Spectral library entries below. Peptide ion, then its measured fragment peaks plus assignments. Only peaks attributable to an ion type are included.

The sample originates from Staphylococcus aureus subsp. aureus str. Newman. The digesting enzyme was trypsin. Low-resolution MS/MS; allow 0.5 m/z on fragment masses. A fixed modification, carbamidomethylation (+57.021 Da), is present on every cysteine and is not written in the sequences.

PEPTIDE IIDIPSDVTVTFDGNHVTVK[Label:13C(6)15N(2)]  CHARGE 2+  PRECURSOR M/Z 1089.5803
342.18(0.09) <b3>,427.37(0.13) <a4>,455.38(0.05) <b4>,591.29(0.04) <y5>,754.44(0.03) <b7>,762.53(0.27) <y7>
763.41(0.05) <y7 isotope>,853.58(0.14) <b8>,862.60(1.00) <y16²⁺>,877.52(0.11) <y8>,878.49(0.05) <y8 isotope>,919.19(0.53) <y17²⁺>
954.54(0.05) <b9>,976.77(0.22) <y18²⁺>,1024.67(0.18) <y9>,1035.48(0.10) <b10-H2O>,1053.75(0.09) <b10>,1054.72(0.04) <b10 isotope>
1108.66(0.06) <y10-NH3>,1125.60(0.53) <y10>,1126.70(0.22) <y10 isotope>,1154.70(0.03) <b11>,1207.72(0.04) <y11-NH3>,1224.68(0.15) <y11>
1225.69(0.07) <y11 isotope>,1308.77(0.03) <y12-NH3>,1325.73(0.47) <y12>,1326.72(0.18) <y12 isotope>,1416.80(0.04) <b13>,1417.87(0.05) <b13 isotope>
1424.80(0.12) <y13>,1425.85(0.12) <y13 isotope>,1626.76(0.06) <y15>,1706.03(0.04) <y16-H2O>,1706.93(0.12) <b16-H2O or y16-NH3>,1723.87(0.78) <y16>
1824.09(0.05) <b17>
Chance of being right: 99%